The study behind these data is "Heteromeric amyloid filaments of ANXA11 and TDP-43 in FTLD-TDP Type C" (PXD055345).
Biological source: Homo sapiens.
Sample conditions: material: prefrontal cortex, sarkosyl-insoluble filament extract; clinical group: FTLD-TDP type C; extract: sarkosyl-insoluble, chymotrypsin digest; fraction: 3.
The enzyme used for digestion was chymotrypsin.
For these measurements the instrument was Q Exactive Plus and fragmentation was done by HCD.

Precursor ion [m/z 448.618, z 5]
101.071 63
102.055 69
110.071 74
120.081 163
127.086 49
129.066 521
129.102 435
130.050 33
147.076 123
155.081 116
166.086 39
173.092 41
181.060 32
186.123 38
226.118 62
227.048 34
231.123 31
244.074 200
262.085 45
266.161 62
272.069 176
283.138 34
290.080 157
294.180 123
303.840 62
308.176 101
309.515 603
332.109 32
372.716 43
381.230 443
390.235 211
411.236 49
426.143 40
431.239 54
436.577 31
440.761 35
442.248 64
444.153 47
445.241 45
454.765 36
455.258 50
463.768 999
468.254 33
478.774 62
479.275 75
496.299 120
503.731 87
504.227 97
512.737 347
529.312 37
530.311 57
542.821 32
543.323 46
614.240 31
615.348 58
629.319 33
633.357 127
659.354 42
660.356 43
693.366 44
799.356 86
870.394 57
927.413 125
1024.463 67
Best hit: EC[+57.0215]PGAGKGPQTDDPRNKHKF (probable)
Modified residues: carbamidomethylation on C2; Elemental formula: C94H147N31O31S; Calculated monoisotopic mass: 2238.0600 Da; Protein: Protein kinase C gamma type (PRKCG, P05129); Residues: 84-103; Organism: Homo sapiens; Observed mass: 2238.054 Da
Fragment matches: {"101.071": "imm. Q", "102.055": "a1", "110.071": "imm. H", "120.081": "imm. F", "166.086": "y1", "226.118": "int. PGA", "262.085": "a2", "272.069": "b2-H2O", "283.138": "int. GPQ", "290.080": "b2", "294.180": "y2", "309.515": "y7+++", "332.109": "int. TDD", "411.236": "int. KGPQ", "426.143": "b4-H2O", "431.239": "y3", "444.153": "b4", "455.258": "y7-NH3++", "463.768": "y7++", "468.254": "int. PGAGKG", "496.299": "int. PRNK", "629.319": "y10++", "633.357": "int. PRNKH"}